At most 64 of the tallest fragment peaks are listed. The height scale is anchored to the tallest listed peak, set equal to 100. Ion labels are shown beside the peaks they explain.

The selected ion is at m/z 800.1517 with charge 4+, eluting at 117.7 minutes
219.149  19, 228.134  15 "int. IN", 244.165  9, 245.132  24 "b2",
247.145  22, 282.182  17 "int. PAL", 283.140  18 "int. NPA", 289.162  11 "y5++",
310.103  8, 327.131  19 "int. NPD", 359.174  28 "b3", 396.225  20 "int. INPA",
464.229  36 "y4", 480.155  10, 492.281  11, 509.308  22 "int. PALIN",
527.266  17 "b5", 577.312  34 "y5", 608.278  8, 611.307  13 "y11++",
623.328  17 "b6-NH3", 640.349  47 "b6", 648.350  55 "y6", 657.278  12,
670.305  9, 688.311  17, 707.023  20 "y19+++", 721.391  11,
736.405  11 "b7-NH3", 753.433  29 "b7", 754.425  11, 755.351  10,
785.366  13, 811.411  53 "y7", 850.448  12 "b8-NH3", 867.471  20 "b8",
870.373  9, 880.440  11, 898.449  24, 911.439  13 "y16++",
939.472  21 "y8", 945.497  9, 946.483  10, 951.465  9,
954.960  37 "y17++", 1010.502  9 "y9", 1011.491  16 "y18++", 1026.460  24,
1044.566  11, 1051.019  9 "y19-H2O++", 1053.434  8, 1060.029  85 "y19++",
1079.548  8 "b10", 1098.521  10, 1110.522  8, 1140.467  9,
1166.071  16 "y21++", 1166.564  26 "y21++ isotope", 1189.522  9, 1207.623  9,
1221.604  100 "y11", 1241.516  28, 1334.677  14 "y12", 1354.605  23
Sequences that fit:
1) MINPALINPDPLSDEDKLPNAQYAISMAR, probability 0.99
Modified residues: none | Elemental formula: C139H225N37O45S2 | Calculated monoisotopic mass: 3196.5897 Da | Error: -3.7 ppm | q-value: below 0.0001 | Residues the ladder does not order: M1-I2, P4-A5, P9-D10, D14-K17, P19-N20, S26-R29

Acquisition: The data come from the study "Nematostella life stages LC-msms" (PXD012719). Taxonomy: Nematostella vectensis. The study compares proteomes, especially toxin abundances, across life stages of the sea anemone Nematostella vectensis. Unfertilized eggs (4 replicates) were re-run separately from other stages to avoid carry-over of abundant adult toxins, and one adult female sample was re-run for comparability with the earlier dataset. Protease for the digest: trypsin. Instrument and fragmentation method: Q Exactive, HCD.